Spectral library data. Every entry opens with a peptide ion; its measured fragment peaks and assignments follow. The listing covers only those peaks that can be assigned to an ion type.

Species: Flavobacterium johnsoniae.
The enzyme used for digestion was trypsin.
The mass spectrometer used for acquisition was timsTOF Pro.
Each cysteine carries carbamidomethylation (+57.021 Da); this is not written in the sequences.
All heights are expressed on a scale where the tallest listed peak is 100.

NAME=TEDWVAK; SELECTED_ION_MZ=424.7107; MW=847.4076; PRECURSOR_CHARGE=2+
mz | int | Annotation
:-: | :-: | :-:
213.0860 | 3 | b2-18
218.1500 | 11 | y2
231.0950 | 4 | b2
274.1180 | 19 | internal DW-28
286.1540 | 5 | internal WV
302.1130 | 38 | internal DW
317.2210 | 19 | y3
328.1110 | 8 | b3-18
346.1240 | 6 | b3
401.1810 | 15 | internal DWV
503.3040 | 65 | y4
618.3270 | 100 | y5
729.3500 | 14 | y6-18
747.3630 | 64 | y6
Conf.: 0.99

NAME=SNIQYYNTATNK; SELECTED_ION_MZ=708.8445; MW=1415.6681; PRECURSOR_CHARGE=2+
mz | int | Annotation
:-: | :-: | :-:
261.1580 | 4 | y2
315.1650 | 20 | b3
356.1940 | 4 | internal NIQ
362.2020 | 9 | y3
426.1940 | 7 | b4-17
443.2300 | 12 | b4
534.2900 | 17 | y5
543.2500 | 3 | y9-17^2
588.2770 | 4 | b5-18
589.2690 | 10 | b5-17
606.2900 | 19 | b5
648.3320 | 34 | y6
769.3440 | 3 | b6
811.3940 | 58 | y7
974.4580 | 100 | y8
1037.4720 | 6 | b9-18
1102.5129 | 65 | y9
Conf.: 0.99

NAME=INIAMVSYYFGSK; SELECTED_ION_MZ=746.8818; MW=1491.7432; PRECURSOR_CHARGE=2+
mz | int | Annotation
:-: | :-: | :-:
211.1080 | 7 | b2-17
234.1470 | 5 | y2
341.2190 | 48 | b3
412.2550 | 18 | b4
430.2140 | 12 | internal NIAM
438.2320 | 9 | y4
543.2990 | 7 | b5
601.2960 | 34 | y5
642.3620 | 6 | b6
681.3360 | 6 | y12-18^2
764.3650 | 18 | y6
851.3930 | 76 | y7
950.4610 | 79 | y8
1081.5090 | 87 | y9
1152.5430 | 100 | y10
1265.6281 | 19 | y11
1379.6510 | 10 | y12
Conf.: 0.99

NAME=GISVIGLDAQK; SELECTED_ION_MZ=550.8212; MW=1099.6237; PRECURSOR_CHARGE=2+
mz | int | Annotation
:-: | :-: | :-:
329.2160 | 5 | a4
339.2050 | 11 | b4-18
346.2120 | 9 | y3
357.2170 | 5 | b4
452.2910 | 5 | b5-18
574.3160 | 13 | y5
631.3430 | 60 | y6
744.4230 | 100 | y7
843.4880 | 12 | y8
930.5270 | 23 | y9
Conf.: 0.99

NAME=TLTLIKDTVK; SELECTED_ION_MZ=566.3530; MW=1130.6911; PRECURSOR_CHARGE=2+
mz | int | Annotation
:-: | :-: | :-:
408.7640 | 4 | y7^2
411.2680 | 4 | b4-18
450.7720 | 4 | y8-17^2
462.2630 | 5 | y4
506.8270 | 8 | y9-18^2
524.3500 | 3 | b5-18
557.3540 | 35 | prec-18^2
590.3460 | 14 | y5
670.4430 | 9 | b6
703.4400 | 31 | y6
785.4680 | 14 | b7
816.5210 | 40 | y7
917.5730 | 100 | y8
968.5780 | 4 | b9-17
985.5940 | 3 | b9
Conf.: 0.99

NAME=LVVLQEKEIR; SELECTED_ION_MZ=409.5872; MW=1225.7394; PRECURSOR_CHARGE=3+
mz | int | Annotation
:-: | :-: | :-:
288.2050 | 31 | y2
393.2180 | 15 | y6-17^2
401.7230 | 5 | y6^2
417.2460 | 17 | y3
527.3290 | 8 | y4-18
545.3420 | 30 | y4
674.3830 | 97 | y5
785.4220 | 36 | y6-17
802.4390 | 100 | y6
897.5050 | 4 | y7-18
898.4930 | 11 | y7-17
915.5320 | 51 | y7
1014.6020 | 31 | y8
Conf.: 0.99